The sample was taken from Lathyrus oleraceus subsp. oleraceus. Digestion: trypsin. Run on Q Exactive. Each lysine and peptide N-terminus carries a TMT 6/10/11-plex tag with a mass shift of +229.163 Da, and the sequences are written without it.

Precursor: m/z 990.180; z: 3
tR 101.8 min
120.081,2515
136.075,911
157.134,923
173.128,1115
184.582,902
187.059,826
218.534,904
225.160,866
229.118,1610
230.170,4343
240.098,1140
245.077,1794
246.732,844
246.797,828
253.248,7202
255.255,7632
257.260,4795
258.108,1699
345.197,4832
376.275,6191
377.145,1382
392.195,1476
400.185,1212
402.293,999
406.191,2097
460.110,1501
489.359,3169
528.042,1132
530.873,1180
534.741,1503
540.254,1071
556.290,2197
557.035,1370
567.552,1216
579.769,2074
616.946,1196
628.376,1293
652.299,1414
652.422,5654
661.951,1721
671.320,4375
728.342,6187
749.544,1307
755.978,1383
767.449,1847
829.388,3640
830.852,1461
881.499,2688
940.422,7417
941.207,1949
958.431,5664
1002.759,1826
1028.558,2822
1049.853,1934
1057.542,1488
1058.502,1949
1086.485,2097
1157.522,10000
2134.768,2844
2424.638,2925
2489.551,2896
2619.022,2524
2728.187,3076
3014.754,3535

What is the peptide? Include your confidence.
DPNDGTEQALLDELSIFNDYLK - 99%

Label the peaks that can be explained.
1157.522 [b9] | 940.422 [b7-H2O] | 376.275 [y1] | 728.342 [b5] | 958.431 [b7] | 652.422 [y3] | 345.197 [b1] | 671.320 [b4] | 230.170 [tag ion] | 829.388 [b6] | 489.359 [y2] | 1028.558 [y6] | 881.499 [y5] | 120.081 [Imm-F] | 556.290 [b3] | 1086.485 [b8] | 767.449 [y4] | 245.077 [int(DE)] | 258.108 [int(EQ)] | 229.118 [int(LD)] | 377.145 [int(FND)] | 240.098 [int(EQ-H2O)] | 136.075 [Imm-Y]

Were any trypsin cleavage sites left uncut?
The peptide contains none.

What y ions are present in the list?
y1, y2, y3, y4, y5 and y6.

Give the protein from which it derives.
Glutathione S-transferase dhar3 (KIW84_053562, A0A9D4WTA4, Pisum sativum), residues 166 to 187.